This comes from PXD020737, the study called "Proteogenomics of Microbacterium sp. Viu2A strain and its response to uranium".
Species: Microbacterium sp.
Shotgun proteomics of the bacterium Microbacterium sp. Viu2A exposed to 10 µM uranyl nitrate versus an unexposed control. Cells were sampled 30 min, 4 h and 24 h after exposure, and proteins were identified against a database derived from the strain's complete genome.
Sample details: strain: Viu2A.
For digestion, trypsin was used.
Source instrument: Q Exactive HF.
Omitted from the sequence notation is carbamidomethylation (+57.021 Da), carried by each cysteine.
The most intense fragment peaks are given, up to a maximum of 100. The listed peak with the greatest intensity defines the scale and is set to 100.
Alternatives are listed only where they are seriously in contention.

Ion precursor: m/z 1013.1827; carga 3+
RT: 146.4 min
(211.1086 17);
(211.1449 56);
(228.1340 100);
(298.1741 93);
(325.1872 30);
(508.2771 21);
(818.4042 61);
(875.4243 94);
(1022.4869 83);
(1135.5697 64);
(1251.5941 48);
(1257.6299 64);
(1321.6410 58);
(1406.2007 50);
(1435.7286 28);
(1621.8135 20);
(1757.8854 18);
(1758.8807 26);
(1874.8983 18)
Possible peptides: {"INPLSPAEMVIDHSVIADLFGSENALER": 0.90}
Mods: none; Elemental formula: C133H213N35O44S; Precursor mass error: +1.2 ppm; Share of listed intensity explained: 76%; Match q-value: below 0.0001
Peaks accounted for: y7 818.4042 | y8 875.4243 | y9 1022.4869 | y10 1135.5697 | y12 1321.6410 | y16 1757.8854 | b2 228.1340 | b3 325.1872 | b2-NH3 211.1086 | b5-NH3 508.2771 | int(PL) 211.1449 | int(PLS) 298.1741 | y16 isotope 1758.8807